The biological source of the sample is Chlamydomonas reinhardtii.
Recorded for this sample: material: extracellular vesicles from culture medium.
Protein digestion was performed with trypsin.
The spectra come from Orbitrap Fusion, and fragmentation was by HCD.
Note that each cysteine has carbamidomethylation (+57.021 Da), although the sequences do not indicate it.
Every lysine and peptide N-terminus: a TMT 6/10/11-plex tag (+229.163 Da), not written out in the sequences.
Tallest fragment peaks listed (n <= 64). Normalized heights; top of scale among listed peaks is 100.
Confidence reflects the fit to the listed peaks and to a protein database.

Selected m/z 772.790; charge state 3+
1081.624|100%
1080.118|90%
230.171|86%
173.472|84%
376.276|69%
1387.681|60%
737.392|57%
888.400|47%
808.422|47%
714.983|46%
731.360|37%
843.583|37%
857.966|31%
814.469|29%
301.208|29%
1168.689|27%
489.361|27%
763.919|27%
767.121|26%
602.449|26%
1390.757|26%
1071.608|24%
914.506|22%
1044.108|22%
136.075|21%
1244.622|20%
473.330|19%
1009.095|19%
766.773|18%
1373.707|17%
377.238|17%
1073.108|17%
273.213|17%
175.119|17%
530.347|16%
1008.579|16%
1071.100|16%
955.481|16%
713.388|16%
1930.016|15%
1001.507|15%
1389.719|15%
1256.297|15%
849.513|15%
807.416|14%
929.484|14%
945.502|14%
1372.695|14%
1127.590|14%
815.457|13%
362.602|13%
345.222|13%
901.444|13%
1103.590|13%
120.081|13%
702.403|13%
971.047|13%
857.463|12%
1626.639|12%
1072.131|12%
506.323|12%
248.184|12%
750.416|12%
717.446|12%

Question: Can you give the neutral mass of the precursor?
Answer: The calculation (m/z − 1.00728) × 3 returns 2315.348 Da.

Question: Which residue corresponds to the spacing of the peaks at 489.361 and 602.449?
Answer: Here the gap is 113.088, a match for leucine or isoleucine (L/I) with its residue mass of 113.084.

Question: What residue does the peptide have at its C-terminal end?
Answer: K, that is, lysine.

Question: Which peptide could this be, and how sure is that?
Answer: AWNGDDIKDAAVLIK [very strong]

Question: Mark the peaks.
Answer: 230.171 = whole tag, 376.276 = y1, 737.392 = b9++, 888.400 = b6, 808.422 = b11++, 714.983 = y9++, 843.583 = y6, 857.966 = b12++, 301.208 = b1, 489.361 = y2, 767.121 = parent-NH3+++, 602.449 = y3, 914.506 = b13++, 273.213 = a1, 1008.579 = y14++, 849.513 = y12-H2O++, 971.047 = b14++